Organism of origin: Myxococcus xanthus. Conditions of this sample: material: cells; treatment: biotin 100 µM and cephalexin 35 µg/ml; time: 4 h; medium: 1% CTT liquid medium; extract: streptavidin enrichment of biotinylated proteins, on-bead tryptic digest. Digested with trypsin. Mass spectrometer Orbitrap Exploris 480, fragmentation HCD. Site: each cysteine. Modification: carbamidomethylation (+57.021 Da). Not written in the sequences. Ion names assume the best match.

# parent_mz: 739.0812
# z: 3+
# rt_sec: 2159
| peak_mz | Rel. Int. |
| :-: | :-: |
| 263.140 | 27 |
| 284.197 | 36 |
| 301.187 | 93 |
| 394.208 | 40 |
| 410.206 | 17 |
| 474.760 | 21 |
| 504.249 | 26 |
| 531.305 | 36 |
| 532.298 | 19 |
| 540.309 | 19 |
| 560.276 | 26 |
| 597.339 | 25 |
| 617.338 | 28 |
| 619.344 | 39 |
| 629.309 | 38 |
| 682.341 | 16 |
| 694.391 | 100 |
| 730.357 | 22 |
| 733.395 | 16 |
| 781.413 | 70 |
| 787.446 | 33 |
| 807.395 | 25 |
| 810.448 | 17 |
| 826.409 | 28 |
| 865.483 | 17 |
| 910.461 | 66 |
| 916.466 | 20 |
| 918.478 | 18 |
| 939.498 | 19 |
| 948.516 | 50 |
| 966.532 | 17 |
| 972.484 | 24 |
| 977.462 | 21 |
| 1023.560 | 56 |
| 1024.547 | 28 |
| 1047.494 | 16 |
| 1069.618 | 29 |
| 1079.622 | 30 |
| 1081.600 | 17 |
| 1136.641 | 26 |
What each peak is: 301.187 y3 +PKG, 540.309 y6 +PAA, 597.339 y7 +G, 694.391 y8 +P, 781.413 y9 +S, 910.461 y10 +E, 1023.560 y11 +L, 1136.641 y12 +L, 284.197 b3 +VAL, 865.483 b9, 966.532 b10 +T, 1079.622 b11 +L, 948.516 b10-H2O, 733.395 prec-NH3³⁺, 394.208 internal-PGPAA
Peptide call: VALVNDGPVTLLLESPGPAAPKG
Estimated confidence: 99%
Not ruled out: n/a
Modified residues: none
Molecular formula: C100H167N25O31
Intensity explained: 52%
Backbone bonds with an ion: 11 of 22
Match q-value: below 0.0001
Source protein: D-aminoacyl-tRNA deacylase (dtd, Q1DDE5)
Protein positions: 131-153
Order not fixed by the main ion series: V1-L3, V4-V9, P18-A20, P21-G23